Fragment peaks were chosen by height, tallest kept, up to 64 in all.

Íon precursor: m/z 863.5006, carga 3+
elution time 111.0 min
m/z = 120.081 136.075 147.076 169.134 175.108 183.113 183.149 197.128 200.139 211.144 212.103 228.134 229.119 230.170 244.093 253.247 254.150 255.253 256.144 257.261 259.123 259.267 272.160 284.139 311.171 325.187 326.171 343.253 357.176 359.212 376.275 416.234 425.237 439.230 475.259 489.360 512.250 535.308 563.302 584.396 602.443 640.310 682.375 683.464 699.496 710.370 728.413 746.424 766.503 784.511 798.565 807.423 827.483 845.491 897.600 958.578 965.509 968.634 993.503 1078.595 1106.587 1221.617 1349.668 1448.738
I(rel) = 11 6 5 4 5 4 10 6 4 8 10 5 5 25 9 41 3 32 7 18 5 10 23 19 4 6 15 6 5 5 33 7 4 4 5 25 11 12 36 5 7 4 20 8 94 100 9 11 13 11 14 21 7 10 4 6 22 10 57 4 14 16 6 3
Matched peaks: 376.275 = y1 +K(tmt), 489.360 = y2 +L, 602.443 = y3 +L, 699.496 = y4 +P, 798.565 = y5 +V, 359.212 = b1 +(tmt)-E, 416.234 = b2 +G, 563.302 = b3 +F, 710.370 = b4 +F, 807.423 = b5 +P, 993.503 = b6 +W, 1106.587 = b7 +I, 1221.617 = b8 +D, 1349.668 = b9 +Q, 1448.738 = b10 +V, 535.308 = a3, 682.375 = a4, 965.509 = a6, 1078.595 = a7, 169.134 = int VP-CO, 183.149 = int PL-CO, 197.128 = int VP, 200.139 = int QV-CO, 211.144 = int PL, 228.134 = int QV, 229.119 = int ID, 244.093 = int DQ, 254.150 = int GTL-H2O, 256.144 = int PW-CO, 272.160 = int GTL, 284.139 = int PW, 357.176 = int IDQ, 512.250 = int PWID, 640.310 = int PWIDQ, 120.081 = F immonium, 230.170 = intact tag
Shortlist: {"(tmt)-EGFFPWIDQVAGTLVPLLK(tmt)": "high, 99%"}
Molecular formula: C120[13C]8H196N24[15N]2O30; Mass error: -0.8 ppm; Source protein: Uncharacterized protein (KIW84_071839, A0A9D4VKG7); Protein's organism: Pisum sativum; Neutral mass: 2587.480 Da

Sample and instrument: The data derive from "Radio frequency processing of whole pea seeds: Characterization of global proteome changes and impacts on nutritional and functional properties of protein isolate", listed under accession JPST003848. Sample organism: Lathyrus oleraceus subsp. oleraceus. Sample details: material: seed protein isolate. Digestion protease: trypsin. MS/MS acquired on Q Exactive.